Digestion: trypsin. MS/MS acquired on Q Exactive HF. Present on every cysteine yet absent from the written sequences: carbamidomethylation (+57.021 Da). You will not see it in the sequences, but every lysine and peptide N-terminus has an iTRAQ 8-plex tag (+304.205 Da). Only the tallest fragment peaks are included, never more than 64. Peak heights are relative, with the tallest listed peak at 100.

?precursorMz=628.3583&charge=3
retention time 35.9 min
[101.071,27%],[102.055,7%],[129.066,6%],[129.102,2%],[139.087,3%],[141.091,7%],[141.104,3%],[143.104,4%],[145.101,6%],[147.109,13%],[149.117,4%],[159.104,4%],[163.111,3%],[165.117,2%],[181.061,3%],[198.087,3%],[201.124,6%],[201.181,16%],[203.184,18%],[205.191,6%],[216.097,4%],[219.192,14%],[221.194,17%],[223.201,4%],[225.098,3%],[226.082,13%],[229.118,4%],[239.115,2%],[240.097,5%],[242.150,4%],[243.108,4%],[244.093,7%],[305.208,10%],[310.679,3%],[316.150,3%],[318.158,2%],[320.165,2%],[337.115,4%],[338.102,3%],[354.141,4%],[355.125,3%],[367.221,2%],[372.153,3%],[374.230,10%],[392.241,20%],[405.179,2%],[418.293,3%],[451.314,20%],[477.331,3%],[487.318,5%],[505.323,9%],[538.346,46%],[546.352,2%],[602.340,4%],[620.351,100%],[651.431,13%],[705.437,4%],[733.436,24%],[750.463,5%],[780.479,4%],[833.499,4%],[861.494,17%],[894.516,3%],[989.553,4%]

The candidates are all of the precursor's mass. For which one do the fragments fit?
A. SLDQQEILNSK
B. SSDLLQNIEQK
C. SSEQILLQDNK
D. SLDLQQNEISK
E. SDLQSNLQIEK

D

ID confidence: high, 99%
Interpreted peaks: 620.351: b3, 538.346: y2, 101.071: immonium Q, 733.436: b4, 392.241: b1, 451.314: y1, 861.494: b5, 651.431: y3, 226.082: NE-H2O internal, 505.323: b2, 244.093: NE internal, 102.055: immonium E, 201.124: IS internal, 487.318: b2-H2O, 989.553: b6, 243.108: QN internal, 229.118: LD internal, 705.437: a4, 242.150: LQ internal, 602.340: b3-H2O, 833.499: a5, 216.097: NE-CO internal, 780.479: y4, 477.331: a2, 894.516: y5